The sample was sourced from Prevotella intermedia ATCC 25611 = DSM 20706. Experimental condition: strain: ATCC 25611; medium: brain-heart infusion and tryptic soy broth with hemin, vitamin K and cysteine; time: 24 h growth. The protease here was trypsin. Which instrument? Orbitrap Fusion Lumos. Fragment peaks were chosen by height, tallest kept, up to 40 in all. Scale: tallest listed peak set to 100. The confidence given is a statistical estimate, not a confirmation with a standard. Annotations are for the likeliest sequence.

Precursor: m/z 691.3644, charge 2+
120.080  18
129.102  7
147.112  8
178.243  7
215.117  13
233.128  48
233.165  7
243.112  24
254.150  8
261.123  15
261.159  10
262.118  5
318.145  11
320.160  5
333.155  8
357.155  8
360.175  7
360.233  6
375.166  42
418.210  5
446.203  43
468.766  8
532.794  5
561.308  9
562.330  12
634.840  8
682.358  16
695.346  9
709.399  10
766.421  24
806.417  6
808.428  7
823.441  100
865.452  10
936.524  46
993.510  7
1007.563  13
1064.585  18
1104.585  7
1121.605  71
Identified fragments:
147.112 y1+ +K
360.233 y3+ +GR
562.330 y5+ +TT
709.399 y6+ +F
766.421 y7+ +G
823.441 y8+ +G
936.524 y9+ +L
468.766 y9++
1007.563 y10+ +A
1064.585 y11+ +G
532.794 y11++
1121.605 y12+ +G
561.308 y12++
634.840 y13++ +F
261.123 b2+ +(ac)-AF
318.145 b3+ +G
375.166 b4+ +G
446.203 b5+ +A
129.102 y1-H2O+
806.417 y8-NH3+
1104.585 y12-NH3+
243.112 b2-H2O+
357.155 b4-H2O+
233.128 a2+
418.210 a5+
682.358 prec-H2O++
262.118 internal-FGG
333.155 internal-FGGA
120.080 Imm-F
Likeliest peptide: (ac)-AFGGALGGFTTGRK
Probability: 90%
Elemental formula: C62H96N18O18
Theoretical neutral mass: 1380.7150 Da
Protein match: 2-amino-3-ketobutyrate coenzyme A ligase (kbl, A0A2G9II59)
Species: Prevotella intermedia